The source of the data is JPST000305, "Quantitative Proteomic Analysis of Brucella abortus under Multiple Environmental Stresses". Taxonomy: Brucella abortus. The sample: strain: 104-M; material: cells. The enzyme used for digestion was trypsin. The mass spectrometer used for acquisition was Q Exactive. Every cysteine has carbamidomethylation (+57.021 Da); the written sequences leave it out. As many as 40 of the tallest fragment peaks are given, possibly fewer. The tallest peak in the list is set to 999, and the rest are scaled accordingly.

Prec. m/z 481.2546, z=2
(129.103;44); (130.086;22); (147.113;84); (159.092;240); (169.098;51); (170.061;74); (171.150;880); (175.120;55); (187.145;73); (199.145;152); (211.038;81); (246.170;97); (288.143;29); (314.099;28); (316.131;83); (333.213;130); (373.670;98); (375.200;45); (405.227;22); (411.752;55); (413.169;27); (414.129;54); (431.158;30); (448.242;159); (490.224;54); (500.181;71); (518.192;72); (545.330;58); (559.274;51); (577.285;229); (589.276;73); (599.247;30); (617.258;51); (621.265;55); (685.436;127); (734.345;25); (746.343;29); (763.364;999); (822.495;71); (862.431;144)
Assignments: 147.113 y1 | 333.213 y3 | 448.242 y4 | 577.285 y5 | 763.364 y6 | 862.431 y7 | 199.145 b2 | 129.103 y1-H2O | 130.086 y1-NH3 | 559.274 y5-H2O | 746.343 y6-NH3 | 373.670 y6-NH3++ | 171.150 a2 | 316.131 int(WE) | 431.158 int(WED) | 518.192 int(WEDS) | 159.092 W immonium
Best match: VVWEDSVK
Assignment confidence: 99%
Elemental formula: C44H68N10O14
Mass error: +3.1 ppm
Intensity explained: 73%
Source protein: Dihydroxy-acid dehydratase (ilvD, Q57FS2)
Residues: 153-160
Neutral mass: 960.495 Da
Order not shown by the fragments: S6-V7